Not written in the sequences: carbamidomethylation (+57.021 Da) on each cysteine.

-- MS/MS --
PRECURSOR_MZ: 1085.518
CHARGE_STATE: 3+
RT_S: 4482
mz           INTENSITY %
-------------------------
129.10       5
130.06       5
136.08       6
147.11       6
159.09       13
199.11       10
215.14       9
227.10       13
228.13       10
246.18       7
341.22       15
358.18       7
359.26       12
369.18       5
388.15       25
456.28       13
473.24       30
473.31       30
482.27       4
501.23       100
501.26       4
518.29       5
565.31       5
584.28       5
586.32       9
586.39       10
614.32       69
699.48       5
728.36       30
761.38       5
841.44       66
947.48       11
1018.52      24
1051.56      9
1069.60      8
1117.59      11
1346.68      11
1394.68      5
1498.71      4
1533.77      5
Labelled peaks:
147.11  y1
518.29  y4
761.38  y6
947.48  y8
1018.52  y9
1117.59  y10
1346.68  y12
129.10  y1-H2O
501.26  y4-NH3
614.32  y11-H2O^2
215.14  a2
358.18  int. PLM(+15.99)
584.28  int. PEPLM(+15.99)
136.08  immonium Y
159.09  immonium W
Sequences that fit: {"ELPEPLM(+15.99)TFNLYEEWTQVASVQDQDKK": 0.90}
Modifications: oxidation on M7; Elemental formula: C145H220N34O49S; Calculated monoisotopic mass: 3253.5489 Da; Cleavages seen: 7 of 26; Protein: Rho GTPase-activating protein 17 (ARHGAP17, Q68EM7); Position in protein: 330-356; Species: Homo sapiens; Order taken from the database: E1-W15, T16-Q17, S20-V21, Q22-D23, Q24-K26

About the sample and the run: Sample: Homo sapiens. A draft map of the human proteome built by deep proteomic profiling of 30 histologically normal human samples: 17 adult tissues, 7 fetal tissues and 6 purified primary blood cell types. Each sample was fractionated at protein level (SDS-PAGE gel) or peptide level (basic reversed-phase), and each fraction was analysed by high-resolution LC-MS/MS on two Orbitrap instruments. Conditions of this sample: clinical group: histologically normal; time: fetal; material: ovary; extract: basic reversed-phase peptide fractionation; method: basic reversed-phase fractionation, LTQ Orbitrap Elite; fraction: 13. The protease used was trypsin. The fragmentation method was HCD.